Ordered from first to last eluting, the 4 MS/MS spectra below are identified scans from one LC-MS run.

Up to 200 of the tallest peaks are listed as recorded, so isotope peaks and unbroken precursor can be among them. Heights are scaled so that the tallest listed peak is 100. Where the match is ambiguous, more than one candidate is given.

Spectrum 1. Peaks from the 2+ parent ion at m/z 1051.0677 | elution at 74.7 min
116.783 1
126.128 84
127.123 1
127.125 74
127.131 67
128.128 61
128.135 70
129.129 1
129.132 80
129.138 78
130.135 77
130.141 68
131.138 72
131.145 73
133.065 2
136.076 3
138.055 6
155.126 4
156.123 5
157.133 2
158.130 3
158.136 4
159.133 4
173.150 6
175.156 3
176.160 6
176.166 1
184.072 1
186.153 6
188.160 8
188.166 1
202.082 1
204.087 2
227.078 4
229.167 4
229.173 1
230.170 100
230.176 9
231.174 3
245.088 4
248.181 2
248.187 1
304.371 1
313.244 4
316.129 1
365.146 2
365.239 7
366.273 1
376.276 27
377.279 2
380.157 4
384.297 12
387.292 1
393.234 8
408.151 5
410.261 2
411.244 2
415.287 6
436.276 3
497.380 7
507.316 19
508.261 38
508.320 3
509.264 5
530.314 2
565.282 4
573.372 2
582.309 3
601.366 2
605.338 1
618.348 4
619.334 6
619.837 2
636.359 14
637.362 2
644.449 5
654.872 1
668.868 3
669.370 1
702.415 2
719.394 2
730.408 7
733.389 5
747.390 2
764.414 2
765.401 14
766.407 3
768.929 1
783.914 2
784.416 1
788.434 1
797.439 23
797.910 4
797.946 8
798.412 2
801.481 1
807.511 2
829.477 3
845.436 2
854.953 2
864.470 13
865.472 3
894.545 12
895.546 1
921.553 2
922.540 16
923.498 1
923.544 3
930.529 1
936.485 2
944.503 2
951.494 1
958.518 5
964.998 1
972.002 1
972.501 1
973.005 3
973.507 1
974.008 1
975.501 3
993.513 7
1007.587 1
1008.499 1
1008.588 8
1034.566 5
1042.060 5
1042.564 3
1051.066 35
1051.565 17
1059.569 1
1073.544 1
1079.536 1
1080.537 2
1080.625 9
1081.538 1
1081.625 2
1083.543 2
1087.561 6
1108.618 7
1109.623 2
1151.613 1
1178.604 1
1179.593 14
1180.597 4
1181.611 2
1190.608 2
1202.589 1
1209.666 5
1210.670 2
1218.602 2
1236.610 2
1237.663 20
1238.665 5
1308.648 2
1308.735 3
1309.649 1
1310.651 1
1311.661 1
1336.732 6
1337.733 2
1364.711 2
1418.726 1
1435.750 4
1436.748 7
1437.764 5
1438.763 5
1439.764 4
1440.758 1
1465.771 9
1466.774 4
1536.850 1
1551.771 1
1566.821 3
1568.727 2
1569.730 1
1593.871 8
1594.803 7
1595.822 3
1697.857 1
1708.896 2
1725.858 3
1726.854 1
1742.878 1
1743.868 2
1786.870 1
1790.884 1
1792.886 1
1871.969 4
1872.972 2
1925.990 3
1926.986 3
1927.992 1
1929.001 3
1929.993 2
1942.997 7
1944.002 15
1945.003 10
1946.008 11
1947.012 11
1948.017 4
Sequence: (tmt)-YDGK(tmt)WEVEEMK(tmt) (confidence 99%)
Backbone bonds with an ion: 10 of 10 | Protein: Calnexin (CANX, P27824) | Neutral mass: 2100.121 Da
Annotated peaks: 230.170: intact tag; 126.128: reporter ion; 129.132: reporter ion; 129.138: reporter ion; 130.135: reporter ion; 127.125: reporter ion; 131.145: reporter ion; 131.138: reporter ion; 128.135: reporter ion; 130.141: reporter ion; 127.131: reporter ion; 128.128: reporter ion; 508.261: b2; 1051.066: precursor(2+); 376.276: y1; 797.439: y9(2+); 1237.663: b6; 507.316: y2; 1051.565: precursor(2+) isotope; 922.540: b4; 1179.593: y7; 765.401: y4; 636.359: y3; 864.470: y5; 894.545: a4; 1465.771: b8; 1080.625: a5; 1593.871: y9; 797.946: y9(2+) isotope; 393.234: b1; 1108.618: b5; 993.513: y6; 365.239: a1; 1594.803: b9; 730.408: GK(tmt)WE internal; 1336.732: b7; 619.334: b6(2+); 415.287: GK(tmt) internal; 1209.666: a6; 733.389: b8(2+); 1042.060: precursor-H2O(2+); 509.264: b2 isotope; 1238.665: b6 isotope; 1180.597: y7 isotope; 1466.774: b8 isotope; 565.282: b3; 618.348: y3-H2O; 797.910: b9(2+); 1725.858: b10; 1566.821: a9; 865.472: y5 isotope; 136.076: imm. Y; 668.868: b7(2+); 231.174: intact tag isotope; 1042.564: precursor-H2O(2+) isotope; 1308.735: a7; 508.320: y2 isotope; 975.501: y6-H2O; 766.407: y4 isotope; 923.544: b4 isotope; 1081.625: a5 isotope; 619.837: b6(2+) isotope; 747.390: y4-H2O; 637.362: y3 isotope; 1708.896: y10; 1109.623: b5 isotope; 1337.733: b7 isotope; 1210.670: a6 isotope; 377.279: y1 isotope; 530.314: DGK(tmt) internal; 798.412: b9(2+) isotope; 601.366: GK(tmt)W internal; 854.953: y10(2+); 1181.611: y7 2nd isotope; 788.434: y9-H2O(2+); 669.370: b7(2+) isotope; 1697.857: a10; 768.929: y8(2+); 387.292: GK(tmt)-CO internal; 129.129: reporter ion; 895.546: a4 isotope; 1726.854: b10 isotope; 1536.850: y8; 127.123: reporter ion; 316.129: WE internal

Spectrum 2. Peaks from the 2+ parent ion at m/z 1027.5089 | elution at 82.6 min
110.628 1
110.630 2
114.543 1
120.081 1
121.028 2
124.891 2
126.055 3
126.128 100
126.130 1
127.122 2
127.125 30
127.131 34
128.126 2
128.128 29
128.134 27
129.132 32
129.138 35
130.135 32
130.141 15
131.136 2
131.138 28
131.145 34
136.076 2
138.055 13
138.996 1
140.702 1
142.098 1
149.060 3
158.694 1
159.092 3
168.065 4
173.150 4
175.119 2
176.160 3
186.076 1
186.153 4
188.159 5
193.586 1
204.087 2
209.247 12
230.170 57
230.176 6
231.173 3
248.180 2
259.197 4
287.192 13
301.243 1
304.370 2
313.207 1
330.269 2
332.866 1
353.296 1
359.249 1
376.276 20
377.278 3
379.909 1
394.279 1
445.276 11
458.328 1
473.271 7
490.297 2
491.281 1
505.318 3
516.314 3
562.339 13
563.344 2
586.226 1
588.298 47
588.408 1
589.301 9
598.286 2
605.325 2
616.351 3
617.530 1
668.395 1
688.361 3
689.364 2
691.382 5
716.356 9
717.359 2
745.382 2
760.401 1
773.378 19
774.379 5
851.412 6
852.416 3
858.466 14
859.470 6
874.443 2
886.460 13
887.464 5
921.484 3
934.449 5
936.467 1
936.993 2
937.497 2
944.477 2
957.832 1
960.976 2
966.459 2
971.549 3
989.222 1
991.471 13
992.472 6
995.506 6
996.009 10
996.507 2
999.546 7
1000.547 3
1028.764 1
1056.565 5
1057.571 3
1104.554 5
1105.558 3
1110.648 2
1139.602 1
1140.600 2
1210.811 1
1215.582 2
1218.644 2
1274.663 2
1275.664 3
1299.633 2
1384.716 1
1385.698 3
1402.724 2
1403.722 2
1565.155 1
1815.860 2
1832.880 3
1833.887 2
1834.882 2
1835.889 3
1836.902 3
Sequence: (tmt)-GWDQGLLGM(ox)C(cam)EGEK(tmt) (confidence 99%)
Backbone bonds with an ion: 13 of 13 | Protein: Peptidyl-prolyl cis-trans isomerase FKBP2 (FKBP2, P26885) | Neutral mass: 2053.003 Da
Annotated peaks: 126.128: reporter ion; 230.170: intact tag; 588.298: b3; 129.138: reporter ion; 127.131: reporter ion; 131.145: reporter ion; 130.135: reporter ion; 129.132: reporter ion; 127.125: reporter ion; 128.128: reporter ion; 131.138: reporter ion; 128.134: reporter ion; 376.276: y1; 773.378: b5; 130.141: reporter ion; 858.466: a6; 886.460: b6; 562.339: y3; 287.192: b1; 991.471: y7-CH4SO; 445.276: a2; 996.009: precursor-CH4SO(2+) isotope; 716.356: b4; 589.301: b3 isotope; 999.546: b7; 473.271: b2; 995.506: precursor-CH4SO(2+); 859.470: a6 isotope; 992.472: y7-CH4SO isotope; 851.412: y5; 1056.565: b8; 887.464: b6 isotope; 1104.554: y8-CH4SO; 774.379: b5 isotope; 691.382: y4; 934.449: y6-CH4SO; 259.197: a1; 1275.664: y10-CH4SO isotope; 505.318: y2; 971.549: a7; 852.416: y5 isotope; 1105.558: y8-CH4SO isotope; 159.092: imm. W; 377.278: y1 isotope; 231.173: intact tag isotope; 1000.547: b7 isotope; 1057.571: b8 isotope; 688.361: a4; 563.344: y3 isotope; 1274.663: y10-CH4SO; 128.126: reporter ion; 745.382: a5; 996.507: precursor-CH4SO(2+) 2nd isotope; 1402.724: y11-CH4SO; 1140.600: b9-CH4SO isotope; 1403.722: y11-CH4SO isotope; 131.136: reporter ion; 717.359: b4 isotope; 689.364: a4 isotope; 127.122: reporter ion; 1299.633: b10-CH4SO; 359.249: y1-NH3; 126.130: reporter ion; 1139.602: b9-CH4SO

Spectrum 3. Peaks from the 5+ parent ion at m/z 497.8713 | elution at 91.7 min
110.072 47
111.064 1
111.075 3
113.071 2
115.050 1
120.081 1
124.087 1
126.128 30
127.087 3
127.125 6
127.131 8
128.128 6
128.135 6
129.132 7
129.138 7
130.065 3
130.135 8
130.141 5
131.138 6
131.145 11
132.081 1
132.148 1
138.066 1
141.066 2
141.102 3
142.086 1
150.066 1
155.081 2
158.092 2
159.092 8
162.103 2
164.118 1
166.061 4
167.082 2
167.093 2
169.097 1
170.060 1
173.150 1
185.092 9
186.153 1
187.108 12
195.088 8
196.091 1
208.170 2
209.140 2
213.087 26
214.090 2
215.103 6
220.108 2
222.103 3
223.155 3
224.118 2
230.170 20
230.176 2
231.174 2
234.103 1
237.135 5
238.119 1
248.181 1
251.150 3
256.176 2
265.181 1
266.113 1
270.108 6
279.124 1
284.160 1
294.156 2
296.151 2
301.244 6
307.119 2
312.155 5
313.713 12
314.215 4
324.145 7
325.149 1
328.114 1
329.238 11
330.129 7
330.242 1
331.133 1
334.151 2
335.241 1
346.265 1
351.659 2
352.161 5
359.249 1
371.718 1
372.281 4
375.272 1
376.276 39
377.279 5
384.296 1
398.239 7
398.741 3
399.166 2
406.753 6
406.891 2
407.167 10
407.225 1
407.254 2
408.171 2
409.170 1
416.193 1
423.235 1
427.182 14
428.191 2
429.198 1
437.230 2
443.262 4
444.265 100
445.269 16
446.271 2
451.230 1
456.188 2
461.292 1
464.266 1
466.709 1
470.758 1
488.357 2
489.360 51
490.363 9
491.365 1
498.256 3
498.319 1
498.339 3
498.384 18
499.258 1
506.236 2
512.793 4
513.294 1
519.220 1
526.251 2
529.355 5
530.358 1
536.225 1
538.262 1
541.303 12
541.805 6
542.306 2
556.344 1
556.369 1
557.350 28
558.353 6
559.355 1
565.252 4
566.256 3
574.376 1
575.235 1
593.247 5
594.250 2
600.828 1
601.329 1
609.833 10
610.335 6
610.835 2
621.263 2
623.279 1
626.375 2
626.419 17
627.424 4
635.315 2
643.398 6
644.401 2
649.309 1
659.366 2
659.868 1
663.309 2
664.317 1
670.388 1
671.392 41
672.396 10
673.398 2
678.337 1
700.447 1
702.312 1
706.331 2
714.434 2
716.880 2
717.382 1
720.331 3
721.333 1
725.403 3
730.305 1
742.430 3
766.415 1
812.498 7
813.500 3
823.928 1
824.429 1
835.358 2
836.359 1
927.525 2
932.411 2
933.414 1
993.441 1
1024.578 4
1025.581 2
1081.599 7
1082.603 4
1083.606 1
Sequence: (tmt)-VDINAPDVDVHGPDWHLK(tmt) (confidence 99%)
Backbone bonds with an ion: 17 of 17 | Protein: Neuroblast differentiation-associated protein AHNAK (AHNAK, Q09666) | Neutral mass: 2484.320 Da
Annotated peaks: 444.265: b2; 489.360: y2; 110.072: imm. H; 671.392: b4; 376.276: y1; 126.128: reporter ion; 557.350: b3; 213.087: PD internal; 230.170: intact tag; 626.419: y3; 445.269: b2 isotope; 427.182: PDVD internal; 313.713: y3(2+); 187.108: DV-CO internal; 541.303: y7(2+); 329.238: b1; 131.145: reporter ion; 672.396: b4 isotope; 609.833: y8(2+); 407.167: HGPD internal; 185.092: PD-CO internal; 490.363: y2 isotope; 159.092: imm. W; 127.131: reporter ion; 195.088: HG internal; 130.135: reporter ion; 129.138: reporter ion; 812.498: y4; 324.145: WH internal; 1081.599: y7; 398.239: y4-NH3(2+); 330.129: DVD internal; 129.132: reporter ion; 127.125: reporter ion; 128.135: reporter ion; 131.138: reporter ion; 643.398: a4; 128.128: reporter ion; 406.753: y4(2+); 215.103: DV internal; 301.244: a1; 610.335: y8(2+) isotope; 270.108: GPD internal; 558.353: b3 isotope; 541.805: y7(2+) isotope; 237.135: VH internal; 529.355: a3; 352.161: DVH internal; 377.279: y1 isotope; 130.141: reporter ion; 312.155: PDV internal; 512.793: y6(2+); 1024.578: y6; 627.424: y3 isotope; 314.215: y3(2+) isotope; 1082.603: y7 isotope; 251.150: HL internal; 742.430: b5; 127.087: GP-CO internal; 398.741: y4-NH3(2+) isotope; 141.102: AP-CO internal; 223.155: HL-CO internal; 725.403: b5-NH3; 111.075: imm. H isotope; 813.500: y4 isotope; 1025.581: y6 isotope; 526.251: PDVDV internal; 716.880: y10(2+); 214.090: PD internal isotope; 714.434: a5; 659.366: y9(2+); 927.525: y5; 663.309: PDVDVH internal; 296.151: WH-CO internal; 209.140: VH-CO internal; 673.398: b4 2nd isotope; 446.271: b2 2nd isotope; 167.093: HG-CO internal; 294.156: VHG internal; 155.081: GP internal; 610.835: y8(2+) 2nd isotope; 644.401: a4 isotope; 399.166: PDW internal; 542.306: y7(2+) 2nd isotope; 456.188: GPDW internal; 231.174: intact tag isotope; 437.230: WHL internal; 406.891: y8(3+); 408.171: HGPD internal isotope; 169.097: AP internal; 491.365: y2 2nd isotope; 659.868: y9(2+) isotope; 513.294: y6(2+) isotope; 717.382: y10(2+) isotope; 451.230: VDVH internal; 600.828: y8-H2O(2+); 824.429: y12(2+) isotope; 331.133: DVD internal isotope; 1083.606: y7 2nd isotope; 429.198: DVDV internal; 530.358: a3 isotope; 132.148: reporter ion isotope; 464.266: y5(2+); 823.928: y12(2+); 649.309: PDWHL internal; 325.149: WH internal isotope; 330.242: b1 isotope; 664.317: PDVDVH internal isotope; 536.225: PDWH internal; 766.415: y11(2+); 601.329: y8-H2O(2+) isotope; 196.091: HG internal isotope; 407.225: y8(3+) isotope; 359.249: y1-NH3; 559.355: b3 2nd isotope

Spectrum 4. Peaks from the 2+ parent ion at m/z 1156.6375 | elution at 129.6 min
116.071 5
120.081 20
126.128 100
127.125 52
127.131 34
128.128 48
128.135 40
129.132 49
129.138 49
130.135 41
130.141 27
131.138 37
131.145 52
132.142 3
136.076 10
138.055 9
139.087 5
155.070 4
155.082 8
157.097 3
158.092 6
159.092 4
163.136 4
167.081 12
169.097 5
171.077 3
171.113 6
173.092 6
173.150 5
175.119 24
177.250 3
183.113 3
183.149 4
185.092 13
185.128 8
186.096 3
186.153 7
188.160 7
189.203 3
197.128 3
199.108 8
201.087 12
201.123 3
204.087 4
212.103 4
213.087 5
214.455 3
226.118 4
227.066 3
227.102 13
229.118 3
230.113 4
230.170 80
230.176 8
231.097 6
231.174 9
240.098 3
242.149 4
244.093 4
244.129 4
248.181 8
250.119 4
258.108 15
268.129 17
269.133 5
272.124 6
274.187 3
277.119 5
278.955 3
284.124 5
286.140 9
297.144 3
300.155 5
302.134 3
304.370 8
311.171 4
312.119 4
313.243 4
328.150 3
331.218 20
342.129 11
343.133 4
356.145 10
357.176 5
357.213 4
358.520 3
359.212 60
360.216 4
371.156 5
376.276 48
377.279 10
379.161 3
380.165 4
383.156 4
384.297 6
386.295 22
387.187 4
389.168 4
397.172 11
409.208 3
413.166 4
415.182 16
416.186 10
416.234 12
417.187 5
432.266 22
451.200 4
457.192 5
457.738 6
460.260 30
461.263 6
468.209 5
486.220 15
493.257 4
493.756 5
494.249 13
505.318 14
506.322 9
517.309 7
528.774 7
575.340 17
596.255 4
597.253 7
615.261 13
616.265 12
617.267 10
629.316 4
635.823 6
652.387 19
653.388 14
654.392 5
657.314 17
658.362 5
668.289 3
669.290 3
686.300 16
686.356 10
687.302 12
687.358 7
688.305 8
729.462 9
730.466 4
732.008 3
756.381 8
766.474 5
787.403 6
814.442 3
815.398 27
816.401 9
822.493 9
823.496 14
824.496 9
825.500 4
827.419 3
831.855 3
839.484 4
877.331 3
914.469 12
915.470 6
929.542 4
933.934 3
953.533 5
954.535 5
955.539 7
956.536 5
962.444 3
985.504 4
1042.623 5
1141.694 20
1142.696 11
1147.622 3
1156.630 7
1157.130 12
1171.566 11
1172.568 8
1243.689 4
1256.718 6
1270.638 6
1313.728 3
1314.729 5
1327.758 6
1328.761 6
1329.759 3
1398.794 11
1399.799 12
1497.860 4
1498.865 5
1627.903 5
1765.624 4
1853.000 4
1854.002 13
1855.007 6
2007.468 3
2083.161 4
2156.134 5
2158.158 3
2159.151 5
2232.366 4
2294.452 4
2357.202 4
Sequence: (tmt)-ETPEEVAADVLAEVITAAVR (confidence 99%)
Backbone bonds with an ion: 14 of 19 | Protein: A-kinase anchor protein 8 (AKAP8, O43823) | Neutral mass: 2311.260 Da
Annotated peaks: 126.128: reporter ion; 230.170: intact tag; 359.212: b1; 131.145: reporter ion; 127.125: reporter ion; 129.132: reporter ion; 129.138: reporter ion; 128.128: reporter ion; 130.135: reporter ion; 128.135: reporter ion; 131.138: reporter ion; 127.131: reporter ion; 460.260: b2; 130.141: reporter ion; 815.398: b5; 175.119: y1; 432.266: a2; 1141.694: y11; 331.218: a1; 258.108: AAD internal; 914.469: b6; 1157.130: precursor(2+) isotope; 1399.799: y14 isotope; 1171.566: b9; 1142.696: y11 isotope; 1398.794: y14; 686.356: b4; 356.145: PEE internal; 816.401: b5 isotope; 729.462: y7; 286.140: ADV internal; 231.174: intact tag isotope; 1172.568: b9 isotope; 517.309: y5; 1156.630: precursor(2+); 687.358: b4 isotope; 1328.761: y13 isotope; 1327.758: y13; 461.263: b2 isotope; 915.470: b6 isotope; 1256.718: y12; 1270.638: b10; 158.092: y1-NH3; 787.403: a5; 1498.865: y15 isotope; 457.192: TPEE internal; 1042.623: y10; 658.362: a4; 300.155: EVA internal; 357.176: VAAD internal; 730.466: y7 isotope; 929.542: y9; 1853.000: y18; 244.129: TAA internal; 360.216: b1 isotope; 1497.860: y15; 985.504: b7; 226.118: TAA-H2O internal; 242.149: VAA internal; 357.213: ITAA internal; 1147.622: precursor-H2O(2+); 132.142: reporter ion isotope; 274.187: y2; 328.150: TPE internal; 1329.759: y13 2nd isotope

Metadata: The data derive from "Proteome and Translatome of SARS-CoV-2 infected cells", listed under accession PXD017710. The material is from Homo sapiens. Experimental condition: run type: fraction series; material: cells; fraction: 4. Enzyme: trypsin. Tandem mass spectra were obtained on Q Exactive HF by means of HCD fragmentation.